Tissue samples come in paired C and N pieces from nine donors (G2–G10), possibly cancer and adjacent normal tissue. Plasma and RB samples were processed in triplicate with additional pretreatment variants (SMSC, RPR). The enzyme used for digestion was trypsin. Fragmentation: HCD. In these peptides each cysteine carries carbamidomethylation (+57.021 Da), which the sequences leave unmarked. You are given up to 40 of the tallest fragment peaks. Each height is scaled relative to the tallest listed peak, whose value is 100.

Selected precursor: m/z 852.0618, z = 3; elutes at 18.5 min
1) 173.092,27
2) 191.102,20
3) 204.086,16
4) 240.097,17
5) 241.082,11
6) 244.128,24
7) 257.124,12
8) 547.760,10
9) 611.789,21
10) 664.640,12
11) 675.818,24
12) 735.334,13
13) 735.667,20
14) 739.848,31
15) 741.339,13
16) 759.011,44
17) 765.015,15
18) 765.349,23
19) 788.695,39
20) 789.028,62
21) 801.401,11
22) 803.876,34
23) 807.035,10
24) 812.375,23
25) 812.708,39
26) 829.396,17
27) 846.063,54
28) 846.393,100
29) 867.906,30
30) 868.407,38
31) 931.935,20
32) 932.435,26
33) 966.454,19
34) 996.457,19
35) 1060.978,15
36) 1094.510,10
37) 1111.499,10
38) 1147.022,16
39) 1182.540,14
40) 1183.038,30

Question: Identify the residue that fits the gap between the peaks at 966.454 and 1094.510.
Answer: The observed gap, 128.056, agrees with the residue mass of glutamine (Q), 128.059.

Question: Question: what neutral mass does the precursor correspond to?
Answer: Result 2553.164 Da; calc: (m/z − 1.00728) × 3.

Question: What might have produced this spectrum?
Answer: RAACEQLHQQQQQQQEETAAAT
Confidence in the match: 99%

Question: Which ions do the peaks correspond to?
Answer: y2 (191.102); b7 (829.396); b8 (966.454); b9 (1094.510); b9^2 (547.760); b10^2 (611.789); b11^2 (675.818); b12^2 (739.848); b13^2 (803.876); b14^2 (867.906); b15^2 (931.935); b16^2 (996.457); b17^2 (1060.978); b18^2 (1111.499); b19^2 (1147.022); b20^2 (1182.540); y2-18 (173.092); y3-18 (244.128); b7-17 (812.375); a7 (801.401); precursor-18^3 (846.063); int(QQ) (257.124); precursor-18^3 iso1 (846.393); b14^2 iso1 (868.407); b15^2 iso1 (932.435); b20^2 iso1 (1183.038)

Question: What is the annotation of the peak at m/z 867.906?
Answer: The ion b14^2 gives the peak at m/z 867.906; it corresponds to the first 14 residues (RAACEQLHQQQQQQ), charge 2+.